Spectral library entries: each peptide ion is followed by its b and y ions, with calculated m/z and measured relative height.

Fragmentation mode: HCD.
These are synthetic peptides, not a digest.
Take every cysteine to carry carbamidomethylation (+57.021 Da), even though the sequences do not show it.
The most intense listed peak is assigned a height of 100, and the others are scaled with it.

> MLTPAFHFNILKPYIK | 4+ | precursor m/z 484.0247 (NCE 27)
147.113:8.0 [y1],
245.132:15.0 [b2],
260.197:2.0 [y2],
260.660:3.0 [y4++],
346.180:3.0 [b3],
473.943:2.0 [y11+++],
494.813:2.0 [y8++],
497.622:6.0 [y12+++],
514.269:1.0 [b5],
520.313:16.0 [y4],
529.973:100.0 [y13+++],
563.656:83.0 [y14+++],
568.347:3.0 [y9++],
601.350:2.0 [y15+++],
636.877:9.0 [y10++],
648.408:6.0 [y5],
710.411:12.0 [y11++],
745.930:17.0 [y12++],
761.492:4.0 [y6],
794.456:49.0 [y13++],
844.980:2.0 [y14++],
874.576:1.0 [y7],
988.619:2.0 [y8],
1135.687:2.0 [y9]

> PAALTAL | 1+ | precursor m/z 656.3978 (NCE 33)
169.097:24.0 [b2],
203.139:4.0 [y2],
240.134:100.0 [b3],
304.187:4.0 [y3],
353.218:34.0 [b4],
417.271:2.0 [y4],
454.266:17.0 [b5],
525.303:12.0 [b6]

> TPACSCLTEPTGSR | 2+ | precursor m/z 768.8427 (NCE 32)
175.119:7.0 [y1],
199.108:35.0 [b2],
262.151:2.0 [y2],
270.145:36.0 [b3],
319.172:8.0 [y3],
420.220:5.0 [y4],
430.175:21.0 [b4],
517.273:100.0 [y5],
634.274:6.0 [y11++],
646.315:33.0 [y6],
669.792:2.0 [y12++],
677.238:5.0 [b6],
718.319:66.0 [y13++],
747.363:74.0 [y7],
790.322:7.0 [b7],
860.447:38.0 [y8],
891.370:3.0 [b8],
1020.478:45.0 [y9],
1107.510:75.0 [y10],
1267.541:52.0 [y11],
1338.578:40.0 [y12],
1435.630:2.0 [y13]

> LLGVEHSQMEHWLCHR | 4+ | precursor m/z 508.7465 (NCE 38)
175.119:61.0 [y1],
227.175:15.0 [b2],
284.197:3.0 [b3],
312.178:22.0 [y2],
386.190:6.0 [y5++],
454.719:22.0 [y6++],
472.209:56.0 [y3],
507.559:10.0 [y11+++],
519.240:4.0 [y7++],
584.761:6.0 [y8++],
585.293:100.0 [y4],
602.603:5.0 [y14+++],
648.790:2.0 [y9++],
692.306:35.0 [y10++],
760.835:15.0 [y11++],
771.372:97.0 [y5],
825.357:10.0 [y12++],
908.431:34.0 [y6],
1037.473:15.0 [y7],
1168.514:7.0 [y8],
1296.573:4.0 [y9],
1383.604:7.0 [y10]

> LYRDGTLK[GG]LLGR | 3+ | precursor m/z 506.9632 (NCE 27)
175.119:4.0 [y1],
229.658:2.0 [y4++],
232.140:33.0 [y2],
277.155:2.0 [b2],
345.224:53.0 [y3],
350.727:26.0 [y5++],
353.680:2.0 [b6++],
407.269:14.0 [y6++],
433.256:4.0 [b3],
457.793:2.0 [y7++],
458.309:100.0 [y4],
486.303:2.0 [y8++],
531.291:29.0 [b8++],
548.283:7.0 [b4],
587.833:14.0 [b9++],
605.304:3.0 [b5],
621.867:21.0 [y10++],
644.375:6.0 [b10++],
700.446:33.0 [y5],
703.399:29.0 [y11++],
706.352:24.0 [b6],
813.531:4.0 [y6],
819.436:42.0 [b7],
1061.574:7.0 [b8],
1174.658:2.0 [b9]

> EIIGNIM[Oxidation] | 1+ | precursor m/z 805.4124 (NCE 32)
166.053:62.0 [y1],
243.134:49.0 [b2],
279.137:100.0 [y2],
356.218:12.0 [b3],
393.180:17.0 [y3],
413.239:11.0 [b4],
450.202:27.0 [y4],
527.282:32.0 [b5],
563.286:28.0 [y5],
640.366:15.0 [b6]

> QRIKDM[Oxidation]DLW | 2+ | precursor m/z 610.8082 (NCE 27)
205.097:39.3 [y1],
285.167:10.7 [b2],
318.181:28.6 [y2],
394.708:17.9 [b6++],
398.251:10.7 [b3],
452.221:78.6 [b7++],
508.763:100.0 [b8++],
526.346:17.9 [b4],
641.373:21.4 [b5],
788.408:10.7 [b6],
903.435:28.6 [b7],
1016.519:17.9 [b8]

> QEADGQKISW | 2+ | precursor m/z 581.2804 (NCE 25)
205.097:59.3 [y1],
258.108:29.6 [b2],
292.129:100.0 [y2],
329.146:11.1 [b3],
405.213:3.7 [y3],
452.730:7.4 [y8++],
479.235:7.4 [b9++],
501.194:3.7 [b5],
533.308:18.5 [y4],
661.367:7.4 [y5],
718.388:33.3 [y6],
757.348:3.7 [b7],
833.415:29.6 [y7],
870.432:22.2 [b8],
904.452:55.6 [y8],
957.464:14.8 [b9],
1033.495:7.4 [y9]

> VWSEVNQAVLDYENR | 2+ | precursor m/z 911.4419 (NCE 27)
175.119:6.0 [y1],
286.155:67.0 [b2],
289.162:22.0 [y2],
373.187:17.0 [b3],
418.204:20.0 [y3],
502.230:37.0 [b4],
581.268:47.0 [y4],
601.298:17.0 [b5],
696.295:58.0 [y5],
715.341:9.0 [b6],
768.868:3.0 [y13++],
809.379:100.0 [y6],
843.400:12.0 [b7],
861.908:7.0 [y14++],
908.447:64.0 [y7],
914.437:13.0 [b8],
979.484:72.0 [y8],
1013.505:10.0 [b9],
1107.543:31.0 [y9],
1126.589:3.0 [b10],
1221.586:97.0 [y10],
1241.616:2.0 [b11],
1320.654:31.0 [y11],
1449.697:14.0 [y12],
1536.729:51.0 [y13]